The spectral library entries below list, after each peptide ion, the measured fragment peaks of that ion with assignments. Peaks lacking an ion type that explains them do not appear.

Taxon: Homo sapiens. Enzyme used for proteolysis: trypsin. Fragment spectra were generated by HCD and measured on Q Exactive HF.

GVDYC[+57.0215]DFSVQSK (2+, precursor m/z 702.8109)
```text
101.072 <42%> Imm-Q
129.103 <100%> a2
133.044 <19%> Imm-C(cam)
136.076 <37%> Imm-Y
147.113 <8%> y1
157.097 <51%> b2
234.145 <26%> y2
272.124 <40%> b3
344.196 <8%> y3-H2O
345.175 <12%> y3-NH3
362.203 <25%> y3
423.137 <4%> int(C[+57.0215]DF)
439.128 <5%> int(DYC[+57.0215])
461.273 <7%> y4
548.303 <23%> y5
695.371 <21%> y6
810.400 <27%> y7
970.430 <39%> y8
1133.497 <5%> y9
1248.530 <22%> y10
```
Assignment confidence: 0.99

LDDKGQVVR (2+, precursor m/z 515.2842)
```text
72.081 <4%> Imm-V
84.081 <19%> Imm-K-NH3
86.097 <89%> Imm-L/I
88.040 <2%> Imm-D
112.087 <2%> Imm-R-NH3
158.092 <4%> y1-NH3
175.119 <36%> y1
186.087 <4%> int(GQ)
201.123 <19%> a2
203.066 <2%> int(DD-CO)
229.118 <19%> b2
231.061 <2%> int(DD)
244.129 <20%> int(DK)
257.160 <5%> y2-NH3
274.187 <11%> y2
285.155 <5%> int(GQV)
335.206 <8%> y6-NH3 2+
343.719 <33%> y6 2+
344.145 <7%> b3
356.229 <2%> y3-NH3
359.155 <3%> int(DDK)
373.255 <12%> y3
384.222 <2%> int(GQVV)
392.227 <6%> y7-H2O 2+
392.721 <7%> y7-NH3 2+
401.232 <53%> y7 2+
449.740 <5%> y8-H2O 2+
450.235 <6%> y8-NH3 2+
458.746 <40%> y8 2+
472.239 <1%> b4
484.285 <1%> y4-NH3
501.314 <12%> y4
506.282 <6%> prec-H2O 2+
511.251 <2%> b5-H2O
529.263 <2%> b5
541.309 <4%> y5-NH3
558.336 <100%> y5
657.321 <1%> b6
669.404 <1%> y6-NH3
686.431 <18%> y6
756.389 <2%> b7
784.432 <2%> y7-NH3
801.458 <18%> y7
898.476 <2%> y8-H2O
899.464 <2%> y8-NH3
916.485 <12%> y8
```
Assignment confidence: 0.90

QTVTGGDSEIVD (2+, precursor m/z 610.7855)
```text
86.097 <100%> Imm-L/I
102.055 <17%> Imm-E
134.045 <5%> y1
185.165 <6%> int(IV-CO)
199.071 <7%> int(SE-H2O)
202.120 <1%> a2
212.103 <2%> b2-H2O
213.159 <5%> int(IV)
217.082 <4%> int(SE)
230.113 <6%> b2
233.113 <45%> y2
311.172 <4%> b3-H2O
312.154 <2%> b3-NH3
329.180 <5%> b3
330.166 <2%> int(SEI)
412.216 <2%> b4-H2O
413.202 <9%> b4-NH3
430.233 <5%> b4
470.225 <2%> b5-NH3
527.249 <2%> b6-NH3
641.290 <6%> b7-H2O
642.272 <8%> b7-NH3
659.301 <11%> b7
728.320 <11%> b8-H2O
729.311 <6%> b8-NH3
746.336 <5%> b8
857.363 <33%> b9-H2O
875.376 <30%> b9
970.450 <9%> b10-H2O
988.454 <2%> b10
```
Assignment confidence: 0.99